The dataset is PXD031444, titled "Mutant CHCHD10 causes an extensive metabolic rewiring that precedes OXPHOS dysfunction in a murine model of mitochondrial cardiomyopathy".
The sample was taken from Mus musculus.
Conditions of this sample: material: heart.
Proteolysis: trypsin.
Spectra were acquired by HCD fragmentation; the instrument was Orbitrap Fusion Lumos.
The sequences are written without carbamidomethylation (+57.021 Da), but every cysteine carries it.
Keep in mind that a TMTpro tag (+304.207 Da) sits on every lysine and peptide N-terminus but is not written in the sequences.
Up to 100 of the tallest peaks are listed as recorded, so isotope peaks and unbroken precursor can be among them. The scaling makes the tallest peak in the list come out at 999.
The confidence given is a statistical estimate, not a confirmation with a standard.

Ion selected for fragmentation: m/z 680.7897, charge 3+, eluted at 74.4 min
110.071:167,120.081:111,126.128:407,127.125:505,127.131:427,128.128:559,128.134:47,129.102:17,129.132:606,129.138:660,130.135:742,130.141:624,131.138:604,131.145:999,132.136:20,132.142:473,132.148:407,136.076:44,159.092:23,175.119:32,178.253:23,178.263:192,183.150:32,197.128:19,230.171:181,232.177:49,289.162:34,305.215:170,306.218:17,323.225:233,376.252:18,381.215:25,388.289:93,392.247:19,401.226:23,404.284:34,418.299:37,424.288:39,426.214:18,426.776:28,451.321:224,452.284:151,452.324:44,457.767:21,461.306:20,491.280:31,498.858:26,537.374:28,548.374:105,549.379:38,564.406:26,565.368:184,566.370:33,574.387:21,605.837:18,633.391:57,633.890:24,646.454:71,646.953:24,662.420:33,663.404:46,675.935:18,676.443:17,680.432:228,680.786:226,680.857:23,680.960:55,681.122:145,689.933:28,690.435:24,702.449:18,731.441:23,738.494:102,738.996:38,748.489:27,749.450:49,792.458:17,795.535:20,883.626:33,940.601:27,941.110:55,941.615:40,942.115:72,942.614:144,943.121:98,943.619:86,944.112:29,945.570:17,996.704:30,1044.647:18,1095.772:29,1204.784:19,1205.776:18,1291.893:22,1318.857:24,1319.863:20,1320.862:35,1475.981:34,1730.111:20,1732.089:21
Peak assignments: 451.321 (y1), 883.626 (y2), 996.704 (y3), 498.858 (y3++), 1095.772 (y4), 1291.893 (y6), 646.454 (y6++), 1475.981 (y8), 738.494 (y8++), 452.284 (b1), 565.368 (b2), 662.420 (b3), 749.450 (b4), 945.570 (b6), 1044.647 (b7), 731.441 (b4-H2O), 424.288 (a1), 537.374 (a2), 680.786 (p+++), 381.215 (internal PSPV), 120.081 (immonium F), 305.215 (cleaved tag), 126.128 (reporter), 127.125 (reporter), 127.131 (reporter), 128.128 (reporter), 128.134 (reporter), 129.132 (reporter), 129.138 (reporter), 130.135 (reporter), 130.141 (reporter), 131.138 (reporter), 131.145 (reporter), 132.136 (reporter), 132.142 (reporter), 132.148 (reporter), 306.218 (cleaved tag M+1), 452.324 (y1 M+1), 566.370 (b2 M+1), 646.953 (y6++ M+1), 681.122 (p+++ M+1), 738.996 (y8++ M+1)
Best candidate: FLPSPVVIKK
Match probability: 99%
Modifications: only the fixed ones; Elemental formula: C80[13C]21H169N15[15N]6O21; Mass error: +7.1 ppm; Precursor neutral mass: 2039.347 Da; Stretches of unproven order: P5-V6